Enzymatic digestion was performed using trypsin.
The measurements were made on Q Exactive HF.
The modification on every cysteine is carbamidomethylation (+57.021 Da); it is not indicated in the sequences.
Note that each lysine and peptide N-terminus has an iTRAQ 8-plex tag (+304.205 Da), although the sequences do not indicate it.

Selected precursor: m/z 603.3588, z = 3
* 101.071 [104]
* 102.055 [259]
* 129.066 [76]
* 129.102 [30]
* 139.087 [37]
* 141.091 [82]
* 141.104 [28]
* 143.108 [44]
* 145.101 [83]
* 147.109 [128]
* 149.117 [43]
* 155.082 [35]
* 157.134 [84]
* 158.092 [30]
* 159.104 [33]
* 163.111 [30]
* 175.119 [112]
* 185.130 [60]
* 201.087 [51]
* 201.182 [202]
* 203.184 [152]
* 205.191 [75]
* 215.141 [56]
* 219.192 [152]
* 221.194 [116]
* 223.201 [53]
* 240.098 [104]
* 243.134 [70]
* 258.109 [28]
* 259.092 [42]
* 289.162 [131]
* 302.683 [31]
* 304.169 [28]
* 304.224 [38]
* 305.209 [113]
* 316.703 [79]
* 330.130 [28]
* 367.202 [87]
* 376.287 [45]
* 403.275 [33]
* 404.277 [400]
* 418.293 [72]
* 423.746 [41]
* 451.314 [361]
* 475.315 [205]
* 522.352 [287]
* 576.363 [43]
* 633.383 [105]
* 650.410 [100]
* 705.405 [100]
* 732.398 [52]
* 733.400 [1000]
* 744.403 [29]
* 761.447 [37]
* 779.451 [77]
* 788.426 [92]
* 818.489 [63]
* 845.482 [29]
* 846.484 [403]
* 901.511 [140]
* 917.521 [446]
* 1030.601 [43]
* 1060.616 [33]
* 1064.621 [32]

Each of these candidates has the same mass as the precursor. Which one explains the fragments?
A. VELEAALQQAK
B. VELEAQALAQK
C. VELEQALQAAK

A fits best. Ion types: b and y; matched: 7 for A, 4 for B and 3 for C.

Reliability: 99%
Labelled peaks:
mz,ion
101.071,imm Q
102.055,imm E
305.209,whole tag
376.287,a1
404.277,b1
451.314,y1
522.352,y2
633.383,y3-NH3
650.410,y3
761.447,y4-NH3
818.489,a5
846.484,b5
917.521,b6
1030.601,b7